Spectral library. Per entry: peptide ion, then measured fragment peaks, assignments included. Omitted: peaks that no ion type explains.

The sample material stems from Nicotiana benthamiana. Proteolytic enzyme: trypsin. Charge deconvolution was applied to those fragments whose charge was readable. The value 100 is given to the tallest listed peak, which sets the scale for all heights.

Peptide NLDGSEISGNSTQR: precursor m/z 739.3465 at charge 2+
175.119 12 y1
183.112 9 internal-IS-H2O
200.139 76 a2
201.123 5 internal-IS
211.107 5 b2-NH3
228.134 39 b2
343.161 10 b3
383.157 5 b4-NH3
389.128 5 internal-DGSE
400.182 7 b4
404.225 4 y3
469.200 4 b5-H2O
491.255 9 y4
662.320 30 y6
749.352 100 y7
862.435 49 y8
991.481 30 y9
1078.506 15 y10
1135.531 45 y11
1250.558 82 y12
Chance of being right: 99%

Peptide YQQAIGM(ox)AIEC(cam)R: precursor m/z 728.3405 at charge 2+
101.071 17 imm. Q
136.076 71 imm. Y
172.108 4 internal-QA-CO
175.119 13 y1
200.103 9 internal-QA
257.124 7 internal-QQ
264.134 4 a2
275.103 19 b2-NH3
292.129 75 b2
313.187 8 internal-QAI
335.150 17 y2
403.162 5 b3-NH3
420.187 31 b3
463.231 3 a4
464.192 20 y3
474.198 9 b4-NH3
491.224 35 b4
576.314 4 a5
577.276 9 y4
604.310 5 b5
648.314 23 y5
731.354 3 y6-CH4SO
788.371 65 y7-CH4SO
795.348 9 y6
852.369 100 y7
901.455 28 y8-CH4SO
965.454 54 y8
972.493 33 y9-CH4SO
1036.490 55 y9
1100.551 43 y10-CH4SO
1146.534 21 y10-H2O
1164.548 63 y10
1274.598 13 y11-H2O
1275.575 3 y11-NH3
Chance of being right: 99%